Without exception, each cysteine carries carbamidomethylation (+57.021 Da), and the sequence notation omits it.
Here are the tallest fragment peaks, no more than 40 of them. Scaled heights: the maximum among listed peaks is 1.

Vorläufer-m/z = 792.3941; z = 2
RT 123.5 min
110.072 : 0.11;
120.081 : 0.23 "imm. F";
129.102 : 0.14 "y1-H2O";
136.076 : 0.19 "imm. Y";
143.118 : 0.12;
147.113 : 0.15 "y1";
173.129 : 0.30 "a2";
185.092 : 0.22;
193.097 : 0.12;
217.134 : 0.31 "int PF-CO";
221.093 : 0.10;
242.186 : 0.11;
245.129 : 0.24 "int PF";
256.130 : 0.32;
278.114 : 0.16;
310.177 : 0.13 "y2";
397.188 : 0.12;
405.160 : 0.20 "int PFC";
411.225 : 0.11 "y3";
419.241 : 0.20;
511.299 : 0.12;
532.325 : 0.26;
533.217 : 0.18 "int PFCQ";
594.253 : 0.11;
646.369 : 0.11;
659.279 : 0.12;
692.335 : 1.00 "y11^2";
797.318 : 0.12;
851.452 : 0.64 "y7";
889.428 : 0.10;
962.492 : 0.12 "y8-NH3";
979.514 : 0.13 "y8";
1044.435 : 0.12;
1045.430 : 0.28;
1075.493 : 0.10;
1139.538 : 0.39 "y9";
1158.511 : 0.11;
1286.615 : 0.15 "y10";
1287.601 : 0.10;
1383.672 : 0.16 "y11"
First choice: SLPFCQPTEITYK
Reliability: 99%
Other possibilities: -
Molecular formula: C72H110N16O22S; Error: +2.2 ppm; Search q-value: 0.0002; Protein: Transmembrane 9 superfamily member (TM9SF4, F1NVX7); Position in protein: 86-98; Precursor neutral mass: 1582.774 Da; Termini: one end was not made by the enzyme

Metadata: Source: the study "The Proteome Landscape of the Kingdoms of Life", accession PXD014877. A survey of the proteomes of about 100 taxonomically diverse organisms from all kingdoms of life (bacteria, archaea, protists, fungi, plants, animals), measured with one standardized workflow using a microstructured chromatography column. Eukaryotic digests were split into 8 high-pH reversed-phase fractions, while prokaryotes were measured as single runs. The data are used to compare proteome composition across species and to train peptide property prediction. Digest: trypsin. Fragment spectra were generated by HCD and measured on Q Exactive.